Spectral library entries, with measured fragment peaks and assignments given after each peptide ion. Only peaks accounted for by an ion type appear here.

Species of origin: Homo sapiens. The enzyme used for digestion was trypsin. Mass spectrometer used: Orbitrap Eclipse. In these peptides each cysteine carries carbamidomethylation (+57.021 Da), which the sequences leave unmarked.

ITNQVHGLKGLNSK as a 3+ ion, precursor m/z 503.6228
187.144(15) [a2]
215.139(12) [b2]
234.144(3) [y2]
243.108(5) [NQ internal]
344.156(4) [TNQ internal]
348.187(2) [y3]
408.750(4) [y8^2]
432.245(3) [y12^3]
465.928(8) [y13^3]
477.279(9) [y9^2]
497.619(11) [prec-H2O^3]
518.293(6) [y5]
526.813(8) [y10^2]
581.837(3) [y11-H2O^2]
582.330(4) [y11-NH3^2]
590.843(8) [y11^2]
638.859(3) [y12-H2O^2]
639.352(7) [y12-NH3^2]
646.387(4) [y6]
647.864(74) [y12^2]
689.383(8) [y13-H2O^2]
689.878(11) [y13-NH3^2]
698.388(100) [y13^2]
816.492(11) [y8]
953.551(15) [y9]
1052.619(3) [y10]
Confidence: 0.99

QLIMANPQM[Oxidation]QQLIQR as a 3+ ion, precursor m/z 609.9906
175.119(18) [y1]
214.155(17) [a2]
226.119(23) [PQ internal]
242.150(17) [b2]
303.177(28) [y2]
338.207(19) [b3-NH3]
355.234(15) [b3]
416.262(30) [y3]
466.753(9) [y7^2]
469.247(13) [b4-NH3]
529.345(35) [y4]
539.300(9) [b5-H2O]
547.309(15) [y9-CH4SO^2]
557.311(10) [b5]
570.795(21) [y9-NH3^2]
579.308(100) [y9^2]
636.329(12) [y10^2]
653.344(28) [b6-H2O]
657.404(27) [y5]
671.354(35) [b6]
785.462(45) [y6]
868.499(23) [y7-CH4SO]
932.497(56) [y7]
1157.608(9) [y9]
Confidence: 0.99

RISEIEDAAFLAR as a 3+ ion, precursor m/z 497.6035
159.076(5) [DA-CO internal]
175.119(11) [y1]
187.071(5) [DA internal]
227.066(6) [ED-H2O internal]
245.077(11) [ED internal]
246.156(18) [y2]
253.658(9) [y4^2]
359.240(42) [y3]
364.701(6) [b6^2]
422.214(14) [b7^2]
457.733(15) [b8^2]
458.272(4) [a4]
486.267(63) [b4]
493.251(6) [b9^2]
506.309(100) [y4]
571.356(7) [a5]
577.346(76) [y5]
599.351(70) [b5]
648.383(27) [y6]
728.394(27) [b6]
763.409(51) [y7]
843.420(76) [b7]
874.441(6) [y8-H2O]
892.452(12) [y8]
914.457(29) [b8]
967.484(5) [b9-H2O]
985.494(24) [b9]
Confidence: 0.99